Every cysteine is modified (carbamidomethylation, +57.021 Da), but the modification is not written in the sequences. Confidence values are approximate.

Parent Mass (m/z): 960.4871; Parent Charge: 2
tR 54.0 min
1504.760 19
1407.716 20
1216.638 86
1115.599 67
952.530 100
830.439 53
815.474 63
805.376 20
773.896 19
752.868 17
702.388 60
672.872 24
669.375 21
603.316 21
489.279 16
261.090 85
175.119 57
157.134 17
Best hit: MELSDKTYHLVNSINR
How sure: 0.99
Other candidates: n/a
Elemental formula: C82H134N24O27S
Calculated mass: 1918.9571 Da
Cleavages seen: 11 of 15
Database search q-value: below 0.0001
Protein match: Transcription termination/antitermination protein NusG (nusG, A1B010)
Residues: 69-84
Taxon: Paracoccus denitrificans
Precursor neutral mass: 1918.960 Da
Order taken from the database: M1-E2, S4-D5, S13-N15
Explained peaks:
m/z 175.119: y1
m/z 489.279: y4
m/z 603.316: y5
m/z 702.388: y6
m/z 815.474: y7
m/z 952.530: y8
m/z 1115.599: y9
m/z 1216.638: y10
m/z 672.872: y11^2
m/z 773.896: y13^2
m/z 830.439: y14^2
m/z 261.090: b2
m/z 805.376: b7

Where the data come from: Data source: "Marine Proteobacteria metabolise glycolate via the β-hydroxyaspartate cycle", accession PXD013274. The sample under study is from Paracoccus denitrificans PD1222. Recorded for this sample: strain: PD1222; material: cells; time: mid-exponential phase; extract: SDS lysate, tryptic peptides (SP3). Enzyme used for proteolysis: trypsin. Spectrometer: Q Exactive.